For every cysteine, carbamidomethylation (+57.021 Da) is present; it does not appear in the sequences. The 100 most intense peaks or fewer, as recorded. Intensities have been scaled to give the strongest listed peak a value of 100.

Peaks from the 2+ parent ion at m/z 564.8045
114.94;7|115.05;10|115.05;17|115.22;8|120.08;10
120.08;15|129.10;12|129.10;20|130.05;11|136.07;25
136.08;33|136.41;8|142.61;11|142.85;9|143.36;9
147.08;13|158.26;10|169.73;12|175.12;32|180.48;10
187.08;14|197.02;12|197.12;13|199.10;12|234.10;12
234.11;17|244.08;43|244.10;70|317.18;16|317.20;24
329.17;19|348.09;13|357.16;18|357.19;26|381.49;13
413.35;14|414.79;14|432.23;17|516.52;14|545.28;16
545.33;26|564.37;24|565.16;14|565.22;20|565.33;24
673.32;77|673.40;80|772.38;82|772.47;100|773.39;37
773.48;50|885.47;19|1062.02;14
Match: GGEIVQIDAAR
Certainty: 99%
Theoretical neutral mass: 1127.5935 Da; Precursor error: +0.9 ppm; Share of listed intensity explained: 37%; Bond coverage: 8 of 10; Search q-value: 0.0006; Residues the ladder does not order: none
Interpreted peaks: 115.05 b2, 175.12 y1, 244.10 b3, 317.20 y3, 329.17 a4, 357.19 b4, 432.23 y4, 545.33 y5, 673.40 y6, 772.47 y7, 773.39 y7 iso1, 885.47 y8

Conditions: Enzymatic digestion was performed using trypsin. Measurements were performed with Orbitrap Fusion Lumos as the instrument. Low-resolution MS/MS; allow 0.5 m/z on fragment masses.